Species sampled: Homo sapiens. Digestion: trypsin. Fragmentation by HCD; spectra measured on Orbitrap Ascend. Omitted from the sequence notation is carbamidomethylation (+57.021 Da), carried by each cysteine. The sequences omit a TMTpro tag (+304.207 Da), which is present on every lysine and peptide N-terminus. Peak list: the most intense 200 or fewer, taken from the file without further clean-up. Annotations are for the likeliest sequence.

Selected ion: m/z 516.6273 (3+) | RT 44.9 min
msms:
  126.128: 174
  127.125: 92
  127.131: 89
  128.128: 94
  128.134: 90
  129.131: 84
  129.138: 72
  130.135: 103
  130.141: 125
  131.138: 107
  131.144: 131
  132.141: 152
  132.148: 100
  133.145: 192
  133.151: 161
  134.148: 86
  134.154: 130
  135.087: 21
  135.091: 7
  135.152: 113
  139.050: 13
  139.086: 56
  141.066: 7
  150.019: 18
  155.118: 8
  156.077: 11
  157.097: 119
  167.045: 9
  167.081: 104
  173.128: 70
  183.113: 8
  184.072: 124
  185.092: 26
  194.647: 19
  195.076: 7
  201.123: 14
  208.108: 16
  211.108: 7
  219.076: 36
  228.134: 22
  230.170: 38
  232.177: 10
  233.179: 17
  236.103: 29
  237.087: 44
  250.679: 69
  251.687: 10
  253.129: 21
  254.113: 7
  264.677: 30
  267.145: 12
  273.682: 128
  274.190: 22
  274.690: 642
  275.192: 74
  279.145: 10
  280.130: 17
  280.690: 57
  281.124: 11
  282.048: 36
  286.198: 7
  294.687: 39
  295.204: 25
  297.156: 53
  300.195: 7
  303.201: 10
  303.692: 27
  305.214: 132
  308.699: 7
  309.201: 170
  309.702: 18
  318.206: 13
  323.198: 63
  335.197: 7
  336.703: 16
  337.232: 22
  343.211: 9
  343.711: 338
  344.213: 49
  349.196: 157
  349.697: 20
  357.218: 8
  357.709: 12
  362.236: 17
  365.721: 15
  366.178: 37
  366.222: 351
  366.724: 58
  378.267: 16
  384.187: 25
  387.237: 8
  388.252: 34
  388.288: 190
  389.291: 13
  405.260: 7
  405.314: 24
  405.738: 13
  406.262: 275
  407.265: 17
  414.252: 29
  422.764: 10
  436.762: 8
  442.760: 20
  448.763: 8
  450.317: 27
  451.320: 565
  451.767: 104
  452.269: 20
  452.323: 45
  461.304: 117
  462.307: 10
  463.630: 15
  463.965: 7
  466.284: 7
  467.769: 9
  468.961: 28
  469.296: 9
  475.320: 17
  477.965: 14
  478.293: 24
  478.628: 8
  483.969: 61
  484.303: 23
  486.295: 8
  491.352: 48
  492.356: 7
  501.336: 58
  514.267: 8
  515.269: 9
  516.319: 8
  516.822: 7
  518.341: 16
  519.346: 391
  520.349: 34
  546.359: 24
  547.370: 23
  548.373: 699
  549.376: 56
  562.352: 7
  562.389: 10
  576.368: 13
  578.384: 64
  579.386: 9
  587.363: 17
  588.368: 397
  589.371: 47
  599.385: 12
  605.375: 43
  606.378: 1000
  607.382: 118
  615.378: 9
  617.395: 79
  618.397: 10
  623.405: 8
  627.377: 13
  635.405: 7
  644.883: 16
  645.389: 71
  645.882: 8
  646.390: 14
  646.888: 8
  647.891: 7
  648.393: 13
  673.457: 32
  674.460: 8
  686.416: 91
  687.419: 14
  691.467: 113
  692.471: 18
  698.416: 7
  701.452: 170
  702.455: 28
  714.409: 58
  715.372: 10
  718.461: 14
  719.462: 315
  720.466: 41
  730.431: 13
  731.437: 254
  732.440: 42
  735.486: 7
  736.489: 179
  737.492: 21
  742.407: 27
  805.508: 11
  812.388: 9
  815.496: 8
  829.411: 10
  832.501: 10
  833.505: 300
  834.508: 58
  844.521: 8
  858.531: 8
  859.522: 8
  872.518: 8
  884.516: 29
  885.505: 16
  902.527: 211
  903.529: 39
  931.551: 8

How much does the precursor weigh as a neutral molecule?
First m/z − 1.00728, then × 3: 1546.860 Da.

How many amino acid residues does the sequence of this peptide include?
Residues: 8.

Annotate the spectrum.
451.320 y1, 548.373 y2, 274.690 y2++, 715.372 y3, 829.411 y4, 406.262 b1, 519.346 b2, 606.378 b3, 719.462 b4, 833.505 b5, 617.395 y3-H3PO4, 309.201 y3-H3PO4++, 731.437 y4-H3PO4, 812.388 y4-NH3, 366.222 y4-H3PO4++, 844.521 y5-H3PO4, 422.764 y5-H3PO4++, 931.551 y6-H3PO4, 466.284 y6-H3PO4++, 501.336 b2-H2O, 588.368 b3-H2O, 701.452 b4-H2O, 815.496 b5-H2O, 902.527 b6-H3PO4, 378.267 a1, 491.352 a2, 578.384 a3, 691.467 a4, 805.508 a5, 483.969 precursor-H3PO4+++, 173.128 int. IS-CO, 183.113 int. IS-H2O, 201.123 int. IS, 228.134 int. IN, 282.048 int. NS[Phospho], 305.214 whole tag, 126.128 reporter, 127.125 reporter, 127.131 reporter, 128.128 reporter, 128.134 reporter, 129.131 reporter, 129.138 reporter, 130.135 reporter, 130.141 reporter, 131.138 reporter, 131.144 reporter, 132.141 reporter, 132.148 reporter, 133.145 reporter, 133.151 reporter, 134.148 reporter, 134.154 reporter, 135.152 reporter, 275.192 y2++ 13C, 309.702 y3-H3PO4++ 13C, 366.724 y4-H3PO4++ 13C, 407.265 b1 13C, 452.323 y1 13C, 484.303 precursor-H3PO4+++ 13C, 492.356 a2 13C, 520.349 b2 13C, 549.376 y2 13C, 579.386 a3 13C, 589.371 b3-H2O 13C, 607.382 b3 13C, 618.397 y3-H3PO4 13C, 692.471 a4 13C, 702.455 b4-H2O 13C, 720.466 b4 13C, 732.440 y4-H3PO4 13C, 834.508 b5 13C, 903.529 b6-H3PO4 13C

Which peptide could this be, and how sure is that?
{"TISINS[Phospho]PK": "near certain, 99%"}